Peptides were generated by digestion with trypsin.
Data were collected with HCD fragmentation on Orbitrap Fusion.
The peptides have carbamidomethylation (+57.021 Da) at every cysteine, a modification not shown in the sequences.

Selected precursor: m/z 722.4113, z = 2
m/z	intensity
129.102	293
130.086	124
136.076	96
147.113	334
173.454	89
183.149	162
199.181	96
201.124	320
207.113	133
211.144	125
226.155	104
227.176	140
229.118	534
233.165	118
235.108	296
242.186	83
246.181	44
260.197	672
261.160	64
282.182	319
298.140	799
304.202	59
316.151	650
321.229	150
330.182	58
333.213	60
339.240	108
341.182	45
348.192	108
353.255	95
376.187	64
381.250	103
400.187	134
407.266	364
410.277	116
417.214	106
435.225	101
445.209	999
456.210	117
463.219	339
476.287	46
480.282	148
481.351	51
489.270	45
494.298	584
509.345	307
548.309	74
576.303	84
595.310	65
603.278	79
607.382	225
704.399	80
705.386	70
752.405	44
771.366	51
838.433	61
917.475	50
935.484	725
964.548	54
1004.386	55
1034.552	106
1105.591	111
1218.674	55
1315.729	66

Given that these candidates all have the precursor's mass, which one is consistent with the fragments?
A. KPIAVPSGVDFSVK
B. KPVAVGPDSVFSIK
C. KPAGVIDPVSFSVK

Option: A; peptide: KPIAVPSGVDFSVK.

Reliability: 0.99
Peak labels:
935.484 → y9+
147.113 → y1+
282.182 → internal PIA
509.345 → b5+
129.102 → y1-H2O+
321.229 → b3-H2O+
480.282 → y4+
130.086 → y1-NH3+
456.210 → internal PSGVD
410.277 → b4+
1105.591 → y11+
339.240 → b3+
1034.552 → y10+
226.155 → b2+
381.250 → internal PIAV
603.278 → internal PSGVDF
1315.729 → y13+
595.310 → y5+
838.433 → y8+
333.213 → y3+
1218.674 → y12+
964.548 → b10+
481.351 → a5+
917.475 → y9-H2O+
341.182 → internal VPSG
246.181 → y2+